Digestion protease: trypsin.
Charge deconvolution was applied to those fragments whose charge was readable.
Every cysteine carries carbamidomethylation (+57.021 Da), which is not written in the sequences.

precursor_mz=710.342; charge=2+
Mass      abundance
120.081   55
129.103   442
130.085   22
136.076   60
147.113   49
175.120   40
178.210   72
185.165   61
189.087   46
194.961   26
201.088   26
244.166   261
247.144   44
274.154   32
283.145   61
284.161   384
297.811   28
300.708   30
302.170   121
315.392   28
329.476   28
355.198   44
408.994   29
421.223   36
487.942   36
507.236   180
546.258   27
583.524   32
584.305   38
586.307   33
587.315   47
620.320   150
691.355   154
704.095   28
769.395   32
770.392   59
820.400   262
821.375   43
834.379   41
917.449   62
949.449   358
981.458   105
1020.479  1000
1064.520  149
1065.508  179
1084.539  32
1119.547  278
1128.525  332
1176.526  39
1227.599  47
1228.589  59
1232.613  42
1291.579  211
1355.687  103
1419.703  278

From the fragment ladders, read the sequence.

The precursor, m/z 710.342 with charge state 2+, has neutral mass 1418.669 Da.

Starting from water plus a proton (19.018), the y series reads from the C-terminus:
y1 147.113: +128.095 = K
y2 244.166: +97.053 = P
y? 834.379: +590.213 = an unassigned stretch
y? 981.458: +147.079 = F
y? 1128.525: +147.067 = F
y? 1291.579: +163.054 = Y
Remainder from the last y ion to MH+: 128.10 = K

Reading from the N-terminal end, the b series starts at a proton (1.007):
b? 586.307: +585.300 = an unassigned stretch
b? 1176.526: +590.219 = an unassigned stretch
What is left from the last b ion to MH+ less water: 225.14 = a gap, perhaps K + P

The steps fix KYFF(590.219 Da)PK, where a mass stands for residues that they leave open.

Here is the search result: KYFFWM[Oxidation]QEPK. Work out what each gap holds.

The gap of 590.219 is WM[Oxidation]QE, calculated 590.216.
Its calculated mass is 1418.669 Da, and the precursor gives 1418.669.

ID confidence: 99%
Annotated peaks:
m/z 120.08: immonium F
m/z 129.10: y1-H2O+
m/z 130.09: y1-NH3+
m/z 136.08: immonium Y
m/z 147.11: y1+
m/z 244.17: y2+
m/z 274.15: b2-H2O+
m/z 355.20: y3-H2O+
m/z 421.22: b3-H2O+
m/z 584.31: y5-CH4SO+
m/z 586.31: b4+
m/z 834.38: y6+
m/z 917.45: y7-CH4SO+
m/z 981.46: y7+
m/z 1064.52: y8-CH4SO+
m/z 1128.53: y8+
m/z 1176.53: b8+
m/z 1291.58: y9+